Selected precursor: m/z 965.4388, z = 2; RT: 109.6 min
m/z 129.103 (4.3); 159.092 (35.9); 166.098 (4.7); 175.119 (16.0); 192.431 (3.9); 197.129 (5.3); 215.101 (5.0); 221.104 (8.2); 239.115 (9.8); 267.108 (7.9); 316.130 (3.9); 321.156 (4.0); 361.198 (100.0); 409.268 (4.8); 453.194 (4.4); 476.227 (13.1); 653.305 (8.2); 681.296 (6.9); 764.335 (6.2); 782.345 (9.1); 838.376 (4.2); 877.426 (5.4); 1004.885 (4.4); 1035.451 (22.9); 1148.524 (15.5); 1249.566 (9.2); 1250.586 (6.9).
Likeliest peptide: IDWEHTIAGTSGADDWR (90%)
Theoretical neutral mass: 1928.8653 Da
Precursor error: -1.2 ppm
Intensity explained: 86%
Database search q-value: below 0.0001
From protein: Hcp family type VI secretion system effector (hcp, B4EUE3)
Residues: 151-167
Organism: Proteus mirabilis
Stretches of unproven order: I1-H5, A8-D14
Peak identities: 175.119 = y1, 361.198 = y2, 476.227 = y3, 1035.451 = y10, 1148.524 = y11, 1249.566 = y12, 681.296 = b5, 782.345 = b6, 764.335 = b6-H2O, 877.426 = b7-H2O, 1250.586 = b12-H2O, 653.305 = a5, 221.104 = int HT-H2O, 239.115 = int HT, 267.108 = int EH, 316.130 = int WE, 159.092 = immonium W

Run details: The study's record names Candida albicans and Proteus mirabilis HI4320. The peptides come from proteins digested with trypsin. The mass spectrometer used for acquisition was Q Exactive HF.